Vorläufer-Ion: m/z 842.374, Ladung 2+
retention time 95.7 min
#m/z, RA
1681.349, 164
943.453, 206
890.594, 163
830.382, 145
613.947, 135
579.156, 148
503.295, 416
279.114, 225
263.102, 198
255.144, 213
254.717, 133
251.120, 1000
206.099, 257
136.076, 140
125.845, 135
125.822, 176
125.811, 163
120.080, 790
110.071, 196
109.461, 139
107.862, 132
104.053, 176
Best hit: MFFDAELSQMQTHV
Posterior probability: 0.90
Molecular formula: C74H110N18O23S2 | Theoretical neutral mass: 1682.7433 Da | Explained intensity: 58% | Species: Homo sapiens | Cleavage: one end was not made by the enzyme
Peaks accounted for: 104.05 is imm(M); 110.07 is imm(H); 120.08 is imm(F); 251.12 is a2; 255.14 is y2; 263.10 is FD internal; 279.11 is b2; 830.38 is y7; 943.45 is y8

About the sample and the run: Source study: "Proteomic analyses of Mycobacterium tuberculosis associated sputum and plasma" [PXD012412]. The study's record names Mycobacterium tuberculosis and Homo sapiens. Experimental condition: extract: FASP tryptic digest. Digestion protease: trypsin. The fragmentation method was HCD, and the measurements were made on Q Exactive.